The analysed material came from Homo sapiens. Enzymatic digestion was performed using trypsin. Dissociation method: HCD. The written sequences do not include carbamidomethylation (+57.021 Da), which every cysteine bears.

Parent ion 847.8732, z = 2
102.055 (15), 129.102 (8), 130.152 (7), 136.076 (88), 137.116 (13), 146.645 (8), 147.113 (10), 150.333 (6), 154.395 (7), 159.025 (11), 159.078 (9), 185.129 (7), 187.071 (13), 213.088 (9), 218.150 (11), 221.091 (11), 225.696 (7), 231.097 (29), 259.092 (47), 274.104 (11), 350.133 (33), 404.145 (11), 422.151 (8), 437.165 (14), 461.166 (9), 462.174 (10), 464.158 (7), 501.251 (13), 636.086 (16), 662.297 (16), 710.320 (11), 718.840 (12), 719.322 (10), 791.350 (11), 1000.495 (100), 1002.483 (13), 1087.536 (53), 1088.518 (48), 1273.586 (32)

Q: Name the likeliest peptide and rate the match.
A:
* EEYGESPLQDAEEAK	99%

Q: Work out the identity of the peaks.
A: y9 = 1000.50; imm. Y = 136.08; y10 = 1087.54; b2 = 259.09; EYG internal = 350.13; y12 = 1273.59; a2 = 231.10; y6 = 662.30; a1 = 102.06; YGES internal = 437.17; GE internal = 187.07; y13(2+) = 718.84; y2 = 218.15; YG internal = 221.09; GES internal = 274.10; y13-17(2+) = 710.32; b3-18 = 404.15; y1 = 147.11; GE-28 internal = 159.08; b4-18 = 461.17; y1-18 = 129.10; b3 = 422.15